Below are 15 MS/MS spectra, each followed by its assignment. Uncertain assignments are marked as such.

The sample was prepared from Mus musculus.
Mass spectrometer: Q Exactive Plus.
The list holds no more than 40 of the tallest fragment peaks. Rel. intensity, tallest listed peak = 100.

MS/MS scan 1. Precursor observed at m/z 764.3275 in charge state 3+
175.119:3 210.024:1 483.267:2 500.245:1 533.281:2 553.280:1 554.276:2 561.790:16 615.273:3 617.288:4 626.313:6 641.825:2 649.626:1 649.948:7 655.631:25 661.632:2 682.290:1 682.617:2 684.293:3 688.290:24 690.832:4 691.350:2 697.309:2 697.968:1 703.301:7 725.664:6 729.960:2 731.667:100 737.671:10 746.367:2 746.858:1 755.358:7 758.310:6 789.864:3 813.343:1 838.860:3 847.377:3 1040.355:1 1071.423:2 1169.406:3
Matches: not identified
Precursor neutral mass: 2289.961 Da

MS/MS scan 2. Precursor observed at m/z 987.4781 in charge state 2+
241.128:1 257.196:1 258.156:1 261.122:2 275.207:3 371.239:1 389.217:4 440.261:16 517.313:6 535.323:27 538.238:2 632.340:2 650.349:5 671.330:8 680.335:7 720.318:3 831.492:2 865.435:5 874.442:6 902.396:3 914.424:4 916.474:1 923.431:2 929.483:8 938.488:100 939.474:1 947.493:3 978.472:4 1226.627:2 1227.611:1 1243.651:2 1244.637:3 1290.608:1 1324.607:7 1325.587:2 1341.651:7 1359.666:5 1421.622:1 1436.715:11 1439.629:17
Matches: no peptide assigned
Precursor neutral mass: 1972.942 Da

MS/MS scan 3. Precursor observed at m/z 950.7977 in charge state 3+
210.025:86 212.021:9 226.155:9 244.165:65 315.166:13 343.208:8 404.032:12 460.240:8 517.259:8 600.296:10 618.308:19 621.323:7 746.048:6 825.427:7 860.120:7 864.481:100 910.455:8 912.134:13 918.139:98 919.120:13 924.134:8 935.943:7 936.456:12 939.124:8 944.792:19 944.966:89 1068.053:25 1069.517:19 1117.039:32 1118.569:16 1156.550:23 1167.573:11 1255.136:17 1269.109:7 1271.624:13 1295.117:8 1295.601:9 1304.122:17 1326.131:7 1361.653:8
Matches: no peptide assigned
Precursor neutral mass: 2849.371 Da

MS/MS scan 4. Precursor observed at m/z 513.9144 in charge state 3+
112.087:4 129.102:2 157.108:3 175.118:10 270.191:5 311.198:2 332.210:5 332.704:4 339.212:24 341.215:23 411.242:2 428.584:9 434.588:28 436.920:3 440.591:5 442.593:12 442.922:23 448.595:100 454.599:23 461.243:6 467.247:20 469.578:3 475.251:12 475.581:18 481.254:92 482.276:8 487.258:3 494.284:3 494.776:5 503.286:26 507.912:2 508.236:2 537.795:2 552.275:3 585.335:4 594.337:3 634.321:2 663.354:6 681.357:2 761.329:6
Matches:
#1 RLS(ph)PSAS(ph)PPRRR: 0.98
Backbone bonds with an ion: 4 of 11; From protein: Serine/arginine repetitive matrix protein 1 (Srrm1, Q52KI8); Precursor neutral mass: 1538.721 Da; Stretches of unproven order: R1-L2, P4-S7, P8-R11
Identified fragments: 112.087: imm(R-NH3) | 157.108: y1-H2O | 175.118: y1 | 270.191: b2 | 332.704: y5-NH3 2+ | 339.212: b3-H3PO4 | 341.215: y5 2+ | 411.242: y7-H3PO4 2+ | 481.254: parent-H3PO4 3+ | 503.286: y9-H3PO4 2+ | 507.912: parent-H2O 3+ | 508.236: parent-NH3 3+ | 552.275: y9 2+ | 594.337: b6-H3PO4 | 634.321: b11-H3PO4 2+ | 761.329: b7-H3PO4

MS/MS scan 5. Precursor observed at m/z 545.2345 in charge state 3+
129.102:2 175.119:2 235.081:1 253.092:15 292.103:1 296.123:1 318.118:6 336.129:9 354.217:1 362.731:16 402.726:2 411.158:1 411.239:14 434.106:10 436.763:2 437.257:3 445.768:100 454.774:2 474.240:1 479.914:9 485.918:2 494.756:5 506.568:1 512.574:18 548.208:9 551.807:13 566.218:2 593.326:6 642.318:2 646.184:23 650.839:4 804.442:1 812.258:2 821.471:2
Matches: no reliable match
Precursor neutral mass: 1632.682 Da

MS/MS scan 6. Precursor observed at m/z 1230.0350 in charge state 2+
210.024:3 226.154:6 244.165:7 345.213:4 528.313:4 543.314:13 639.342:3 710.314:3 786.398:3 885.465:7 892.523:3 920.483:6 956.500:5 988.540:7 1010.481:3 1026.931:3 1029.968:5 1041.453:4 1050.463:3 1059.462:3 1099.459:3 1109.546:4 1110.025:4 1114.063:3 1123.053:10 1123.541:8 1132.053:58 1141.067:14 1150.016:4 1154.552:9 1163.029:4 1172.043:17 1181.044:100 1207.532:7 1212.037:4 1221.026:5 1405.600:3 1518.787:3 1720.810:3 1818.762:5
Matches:
#1 KSSPKEEVAS(ph)EPEEAAS(ph)PTTPK: 0.99
Backbone bonds with an ion: 9 of 21; From protein: Nucleolar protein 56 (Nop56, Q9D6Z1); Precursor neutral mass: 2458.055 Da; Stretches of unproven order: K1-K5, S10-E11, P12-A16, P18-T19, P21-K22
Identified fragments: 226.154: y2-H2O | 244.165: y2 | 345.213: y3 | 528.313: b5 | 543.314: y5 | 639.342: b6-H2O | 710.314: y6 | 786.398: b7 | 885.465: b8 | 956.500: b9 | 1029.968: y19-H3PO4 2+ | 1059.462: b20-H3PO4 2+ | 1099.459: b20-H2O 2+ | 1109.546: y11-H3PO4 | 1154.552: b11-H3PO4 | 1181.044: parent-H3PO4 2+ | 1207.532: y11 | 1221.026: parent-H2O 2+ | 1405.600: y13-H3PO4 | 1818.762: b17-H3PO4

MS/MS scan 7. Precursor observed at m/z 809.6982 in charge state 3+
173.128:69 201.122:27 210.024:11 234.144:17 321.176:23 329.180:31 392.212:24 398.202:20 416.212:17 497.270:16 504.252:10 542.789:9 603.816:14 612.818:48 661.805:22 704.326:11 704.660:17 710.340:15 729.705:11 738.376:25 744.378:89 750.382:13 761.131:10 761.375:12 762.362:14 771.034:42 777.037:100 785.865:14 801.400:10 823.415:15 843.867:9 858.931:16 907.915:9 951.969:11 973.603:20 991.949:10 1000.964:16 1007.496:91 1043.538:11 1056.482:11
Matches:
#1 SIQSVKTS(ph)RDAS(ph)PSSSSAVASSK: 0.70
#2 SIQSVKT(ph)SRDAS(ph)PSSSSAVASSK: 0.30
The fragments leave the site open.
From protein: Periphilin-1 (Pphln1, Q8K2H1); Precursor neutral mass: 2426.073 Da
Identified fragments (first sequence): 173.128: a2 | 201.122: b2 | 234.144: y2 | 321.176: y3 | 329.180: b3 | 392.212: y4 | 398.202: b4-H2O | 416.212: b4 | 497.270: b5-H2O | 504.252: y11 2+ | 542.789: b10-H3PO4 2+ | 661.805: b12-H3PO4 2+ | 777.037: parent-H3PO4 3+ | 823.415: y9 | 843.867: y17-H3PO4 2+ | 907.915: y18-H3PO4 2+ | 1000.964: y20-H3PO4 2+ | 1007.496: y11

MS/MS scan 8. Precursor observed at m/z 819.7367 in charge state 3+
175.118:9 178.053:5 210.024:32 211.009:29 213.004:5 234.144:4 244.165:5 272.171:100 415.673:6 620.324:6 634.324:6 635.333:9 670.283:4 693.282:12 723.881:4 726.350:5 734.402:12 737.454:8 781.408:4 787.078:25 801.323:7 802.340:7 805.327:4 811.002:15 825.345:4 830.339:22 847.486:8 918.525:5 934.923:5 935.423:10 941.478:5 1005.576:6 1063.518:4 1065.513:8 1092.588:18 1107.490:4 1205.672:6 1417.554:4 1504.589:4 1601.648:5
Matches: no confident match
Precursor neutral mass: 2456.188 Da

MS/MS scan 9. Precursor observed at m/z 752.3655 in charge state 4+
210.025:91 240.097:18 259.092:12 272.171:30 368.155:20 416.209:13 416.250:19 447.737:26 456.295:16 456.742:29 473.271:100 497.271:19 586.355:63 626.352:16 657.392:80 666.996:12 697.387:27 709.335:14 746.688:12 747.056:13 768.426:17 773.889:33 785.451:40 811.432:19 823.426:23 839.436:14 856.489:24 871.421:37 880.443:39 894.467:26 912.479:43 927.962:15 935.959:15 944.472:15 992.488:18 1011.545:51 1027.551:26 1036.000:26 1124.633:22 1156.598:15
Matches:
#1 KSAEPLANTVLAS(ph)ETEEEGNAQALGPTAK: 0.75
#2 KSAEPLANTVLASET(ph)EEEGNAQALGPTAK: 0.20
The fragments leave the site open.
From protein: Treacle protein (Tcof1, O08784); Precursor neutral mass: 3005.433 Da
Identified fragments (first sequence): 259.092: internal EE | 416.250: y4 | 447.737: b9-H2O 2+ | 456.742: b9 2+ | 473.271: y5 | 497.271: b10-H2O 2+ | 586.355: y6 | 626.352: b6 | 657.392: y7 | 697.387: b7 | 768.426: y8-NH3 | 785.451: y8 | 811.432: b8 | 856.489: y9 | 894.467: b9-H2O | 912.479: b9 | 1011.545: b10 | 1027.551: y11 | 1124.633: b11 | 1156.598: y12

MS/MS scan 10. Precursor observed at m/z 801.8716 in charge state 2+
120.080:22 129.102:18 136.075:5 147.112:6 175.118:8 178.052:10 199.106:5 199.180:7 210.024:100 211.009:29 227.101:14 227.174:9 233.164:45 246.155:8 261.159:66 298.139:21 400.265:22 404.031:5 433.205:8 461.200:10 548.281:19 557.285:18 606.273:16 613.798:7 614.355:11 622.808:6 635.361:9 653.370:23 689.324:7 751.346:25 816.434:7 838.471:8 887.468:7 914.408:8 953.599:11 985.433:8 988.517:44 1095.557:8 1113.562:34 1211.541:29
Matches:
#1 FLMPEAYPSS(ph)PRK: 0.90
#2 FLMPEAYPS(ph)SPRK: 0.10
The fragments leave the site open.
Backbone bonds with an ion: 6 of 12; From protein: Signal-induced proliferation-associated 1-like protein 1 (Sipa1l1, Q8C0T5); Precursor neutral mass: 1601.729 Da; Stretches of unproven order: F1-L2, P4-A6, P8-S10, P11-R12
Identified fragments (first sequence): 120.080: imm(F) | 129.102: y1-H2O | 136.075: imm(Y) | 147.112: y1 | 199.106: internal PE-CO | 227.101: internal PE | 233.164: a2 | 261.159: b2 | 298.139: internal PEA | 400.265: y3 | 461.200: internal PEAY | 557.285: y10-H3PO4 2+ | 606.273: y10 2+ | 622.808: y11-H3PO4 2+ | 653.370: y6-H3PO4 | 689.324: b6 | 751.346: y6 | 816.434: y7-H3PO4 | 887.468: y8-H3PO4 | 914.408: y7 | 1113.562: y10-H3PO4 | 1211.541: y10

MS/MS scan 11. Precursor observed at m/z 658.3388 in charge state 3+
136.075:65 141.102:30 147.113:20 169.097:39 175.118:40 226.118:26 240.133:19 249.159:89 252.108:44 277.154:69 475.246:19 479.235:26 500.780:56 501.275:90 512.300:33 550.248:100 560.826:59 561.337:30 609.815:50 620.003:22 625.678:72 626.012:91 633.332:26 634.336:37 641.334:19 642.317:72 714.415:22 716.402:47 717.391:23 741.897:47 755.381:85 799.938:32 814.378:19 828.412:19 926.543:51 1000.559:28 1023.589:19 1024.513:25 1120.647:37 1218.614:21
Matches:
#1 LYINHNPPPLSKS(ph)KER: 0.98
Backbone bonds with an ion: 6 of 15; From protein: THO complex subunit 2 (Thoc2, B1AZI6); Precursor neutral mass: 1971.995 Da; Stretches of unproven order: L1-Y2, I3-H5, P9-L10, S11-E15
Identified fragments: 136.075: imm(Y) | 175.118: y1 | 249.159: a2 | 252.108: internal NH | 277.154: b2 | 475.246: b8 2+ | 479.235: internal INHN | 501.275: y4-H3PO4 | 512.300: y9-H3PO4 2+ | 560.826: y10-H3PO4 2+ | 561.337: y10-H3PO4 2+ isotope | 609.815: y10 2+ | 625.678: parent-H3PO4 3+ | 626.012: parent-H3PO4 3+ isotope | 641.334: b5 | 716.402: y6-H3PO4 | 755.381: b6 | 799.938: y14-H3PO4 2+ | 814.378: y6 | 926.543: y8-H3PO4 | 1023.589: y9-H3PO4 | 1024.513: y8 | 1120.647: y10-H3PO4 | 1218.614: y10

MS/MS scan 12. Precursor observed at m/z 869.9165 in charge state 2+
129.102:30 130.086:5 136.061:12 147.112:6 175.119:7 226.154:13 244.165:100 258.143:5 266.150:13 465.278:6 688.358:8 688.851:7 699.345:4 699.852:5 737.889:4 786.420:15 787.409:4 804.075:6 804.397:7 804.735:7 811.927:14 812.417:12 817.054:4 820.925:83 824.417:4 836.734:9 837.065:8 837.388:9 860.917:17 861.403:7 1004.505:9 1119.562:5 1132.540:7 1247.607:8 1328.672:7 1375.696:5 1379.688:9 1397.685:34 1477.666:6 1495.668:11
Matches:
#1 S(ph)PVKQDKSEISTDPK: 0.99
Backbone bonds with an ion: 8 of 14; From protein: Serine/arginine repetitive matrix protein 2 (Srrm2, Q8BTI8); Precursor neutral mass: 1737.818 Da; Stretches of unproven order: K7-D13
Identified fragments: 129.102: y1-H2O | 130.086: y1-NH3 | 147.112: y1 | 226.154: y2-H2O | 244.165: y2 | 266.150: b3-H3PO4 | 688.358: y12 2+ | 688.851: y12 2+ isotope | 699.345: b13-H3PO4 2+ | 699.852: b13-H3PO4 2+ isotope | 737.889: y13 2+ | 786.420: y14 2+ | 820.925: parent-H3PO4 2+ | 860.917: parent-H2O 2+ | 861.403: parent-NH3 2+ | 1004.505: y9 | 1119.562: y10 | 1247.607: y11 | 1375.696: y12 | 1397.685: b13-H3PO4 | 1477.666: b13-H2O | 1495.668: b13

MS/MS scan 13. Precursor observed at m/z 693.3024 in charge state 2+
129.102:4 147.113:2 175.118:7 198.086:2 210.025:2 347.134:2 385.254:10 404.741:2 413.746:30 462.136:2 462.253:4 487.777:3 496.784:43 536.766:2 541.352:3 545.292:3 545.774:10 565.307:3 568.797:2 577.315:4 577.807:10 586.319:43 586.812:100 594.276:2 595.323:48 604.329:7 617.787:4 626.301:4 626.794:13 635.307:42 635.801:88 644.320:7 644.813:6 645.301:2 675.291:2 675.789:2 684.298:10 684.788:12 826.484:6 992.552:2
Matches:
#1 QS(ph)PS(ph)PSTRPIR: 0.98
Backbone bonds with an ion: 5 of 10; From protein: Serine/arginine repetitive matrix protein 1 (Srrm1, Q52KI8); Precursor neutral mass: 1384.590 Da; Stretches of unproven order: Q1-S2, P3-S4, P5-T7, P9-I10
Identified fragments: 175.118: y1 | 198.086: b2-H3PO4 | 385.254: y3 | 404.741: y7-H2O 2+ | 413.746: y7 2+ | 462.136: b4-H3PO4 | 496.784: y9-H3PO4 2+ | 536.766: y9-H2O 2+ | 541.352: y4 | 545.774: y9 2+ | 684.298: parent-H2O 2+ | 684.788: parent-NH3 2+ | 826.484: y7 | 992.552: y9-H3PO4

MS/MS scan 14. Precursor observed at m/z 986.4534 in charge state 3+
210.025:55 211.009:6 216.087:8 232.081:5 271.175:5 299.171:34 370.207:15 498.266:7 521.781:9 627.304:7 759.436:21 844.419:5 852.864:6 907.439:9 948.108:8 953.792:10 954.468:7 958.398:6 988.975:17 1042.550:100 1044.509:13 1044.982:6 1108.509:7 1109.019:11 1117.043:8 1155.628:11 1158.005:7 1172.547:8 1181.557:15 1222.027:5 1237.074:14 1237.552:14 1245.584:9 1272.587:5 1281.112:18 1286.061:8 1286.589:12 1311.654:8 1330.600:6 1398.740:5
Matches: no reliable match
Precursor neutral mass: 2956.338 Da

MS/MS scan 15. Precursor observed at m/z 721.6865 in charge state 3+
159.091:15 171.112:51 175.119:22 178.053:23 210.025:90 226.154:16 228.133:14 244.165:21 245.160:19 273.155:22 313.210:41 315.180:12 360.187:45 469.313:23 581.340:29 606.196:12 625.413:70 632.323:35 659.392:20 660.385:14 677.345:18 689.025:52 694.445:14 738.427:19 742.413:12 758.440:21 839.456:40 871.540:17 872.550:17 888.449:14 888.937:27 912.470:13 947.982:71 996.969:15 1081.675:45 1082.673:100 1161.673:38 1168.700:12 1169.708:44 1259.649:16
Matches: no peptide assigned
Precursor neutral mass: 2162.038 Da